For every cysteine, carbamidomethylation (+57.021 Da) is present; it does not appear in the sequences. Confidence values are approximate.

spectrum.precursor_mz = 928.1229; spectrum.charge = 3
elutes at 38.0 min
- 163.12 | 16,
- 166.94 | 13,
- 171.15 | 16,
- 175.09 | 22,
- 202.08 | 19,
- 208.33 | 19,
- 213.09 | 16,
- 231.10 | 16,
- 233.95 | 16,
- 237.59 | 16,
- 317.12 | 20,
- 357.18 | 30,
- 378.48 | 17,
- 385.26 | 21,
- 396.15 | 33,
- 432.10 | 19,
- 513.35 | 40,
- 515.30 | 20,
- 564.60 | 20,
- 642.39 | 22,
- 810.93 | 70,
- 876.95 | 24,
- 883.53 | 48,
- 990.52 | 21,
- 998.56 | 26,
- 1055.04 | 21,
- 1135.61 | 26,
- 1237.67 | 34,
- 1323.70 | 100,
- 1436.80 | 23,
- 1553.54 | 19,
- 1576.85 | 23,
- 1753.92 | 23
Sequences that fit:
1) ETNSELENINW[+15.9949]ISTHDLQEPLRK (prob. 0.70)
Neutral mass: 2781.347 Da
Peaks accounted for:
  202.08 internal NS
  213.09 b2-H2O
  231.10 b2
  317.12 internal NW[+15.9949]
  357.18 internal LEN
  513.35 y4
  642.39 y5
  810.93 y13-H2O++
  876.95 y14++
  883.53 y7
  990.52 y16++
  998.56 y8
  1055.04 y17++
  1135.61 y9
  1323.70 y11

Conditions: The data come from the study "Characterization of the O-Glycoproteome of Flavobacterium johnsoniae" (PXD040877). Source species: Flavobacterium johnsoniae UW101. The protease here was trypsin. Spectra from Orbitrap Fusion Lumos.